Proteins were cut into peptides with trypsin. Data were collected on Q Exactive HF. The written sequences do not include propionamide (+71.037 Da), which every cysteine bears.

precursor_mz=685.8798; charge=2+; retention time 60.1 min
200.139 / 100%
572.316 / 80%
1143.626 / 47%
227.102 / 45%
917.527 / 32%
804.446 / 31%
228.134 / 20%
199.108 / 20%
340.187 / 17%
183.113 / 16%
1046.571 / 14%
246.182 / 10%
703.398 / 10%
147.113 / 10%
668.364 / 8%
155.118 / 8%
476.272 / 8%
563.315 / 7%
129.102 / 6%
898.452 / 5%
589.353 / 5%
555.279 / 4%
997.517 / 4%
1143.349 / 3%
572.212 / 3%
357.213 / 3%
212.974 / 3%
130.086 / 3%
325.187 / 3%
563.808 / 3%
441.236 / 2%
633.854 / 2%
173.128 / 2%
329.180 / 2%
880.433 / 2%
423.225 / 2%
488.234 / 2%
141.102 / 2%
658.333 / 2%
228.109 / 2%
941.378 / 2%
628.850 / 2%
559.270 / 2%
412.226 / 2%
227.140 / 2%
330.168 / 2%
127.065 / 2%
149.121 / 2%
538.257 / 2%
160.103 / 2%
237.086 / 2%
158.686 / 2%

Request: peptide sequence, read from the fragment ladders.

With m/z 685.8798 and charge 2+, the precursor has a neutral mass of 1369.745 Da.

y series (read from the C-terminus; start 19.018, water plus a proton):
y1 147.113: +128.095 = K
y2 246.182: +99.069 = V
y4 476.272: +230.090 = a gap (could be E + T, or M + V, in either order)
y5 589.353: +113.081 = L/I
y6 703.398: +114.045 = N
y7 804.446: +101.048 = T
y8 917.527: +113.081 = L/I
y9 1046.571: +129.044 = E
y10 1143.626: +97.055 = P
Step from the final y ion to the whole peptide (MH+): 227.13 = a gap (could be A + R, or L/I + N, or Q + V, in either order)

b series, reading in from the N-terminus, initial value a proton (1.007):
b2 228.134: +227.127 = a gap (could be A + R, or L/I + N, or Q + V, in either order)
b3 325.187: +97.053 = P
b? 668.364: +343.177 = an unread stretch

These steps get as far as {227.127}PELTNL{230.090}VK, leaving the gaps open. Each L may be isoleucine.

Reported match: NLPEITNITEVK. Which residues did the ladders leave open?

- NL: calculated 227.127, observed 227.127
- TE: calculated 230.090, observed 230.090
Total: 1369.745 Da calculated, 1369.745 Da from the precursor.

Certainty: secure
Assigned peaks:
  129.102 y1-H2O+
  130.086 y1-NH3+
  147.113 y1+
  199.108 int(PE-CO)
  200.139 a2+
  227.102 int(PE)
  228.134 b2+
  246.182 y2+
  325.187 b3+
  329.180 int(ITN)
  330.168 int(TEV)
  340.187 int(LPE)
  357.213 y3-H2O+
  441.236 int(PEIT)
  476.272 y4+
  555.279 int(PEITN)
  563.315 y10-H2O++
  563.808 y10-NH3++
  572.316 y10++
  589.353 y5+
  668.364 b6+
  703.398 y6+
  804.446 y7+
  917.527 y8+
  1046.571 y9+
  1143.626 y10+